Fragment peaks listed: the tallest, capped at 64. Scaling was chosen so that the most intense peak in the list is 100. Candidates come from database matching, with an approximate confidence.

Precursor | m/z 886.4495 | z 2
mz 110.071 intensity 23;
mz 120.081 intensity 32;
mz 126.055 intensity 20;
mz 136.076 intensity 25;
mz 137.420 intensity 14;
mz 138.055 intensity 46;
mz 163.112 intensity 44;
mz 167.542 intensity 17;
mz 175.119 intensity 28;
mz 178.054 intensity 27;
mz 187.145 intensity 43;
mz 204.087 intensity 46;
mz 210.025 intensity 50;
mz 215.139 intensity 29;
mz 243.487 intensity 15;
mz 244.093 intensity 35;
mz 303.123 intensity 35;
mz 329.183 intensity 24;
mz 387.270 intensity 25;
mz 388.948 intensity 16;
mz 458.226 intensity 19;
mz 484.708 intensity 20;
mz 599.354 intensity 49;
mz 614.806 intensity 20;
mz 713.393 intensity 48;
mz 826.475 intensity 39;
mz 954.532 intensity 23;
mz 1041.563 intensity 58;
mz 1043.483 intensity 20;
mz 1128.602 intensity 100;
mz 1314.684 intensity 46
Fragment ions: y1 (175.119) | y3 (387.270) | y5 (599.354) | y6 (713.393) | y7 (826.475) | y8 (954.532) | y9 (1041.563) | y10 (1128.602) | y11 (1314.684) | b2 (215.139) | b3 (329.183) | b4 (458.226) | a2 (187.145) | internal NE (244.093)
Interpretation: TLNEWSSQINPDLVR 99%
Modified residues: none
Elemental formula: C77H122N22O26
Theoretical neutral mass: 1770.8901 Da
Bond coverage: 11 of 14
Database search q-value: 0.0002
Protein: Glutamate--cysteine ligase regulatory subunit (GCLM, P48507)
Measured neutral mass: 1770.884 Da
Order not shown by the fragments: T1-L2, P11-D12, L13-V14

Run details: This one is from Homo sapiens. The sample: strain: Huh7.5; material: hepatoma cells; treatment: transfected with eYFP-ATZ; extract: GFP-Trap pull-down of eYFP-ATZ. The digesting enzyme was trypsin. Fragmentation mode: HCD.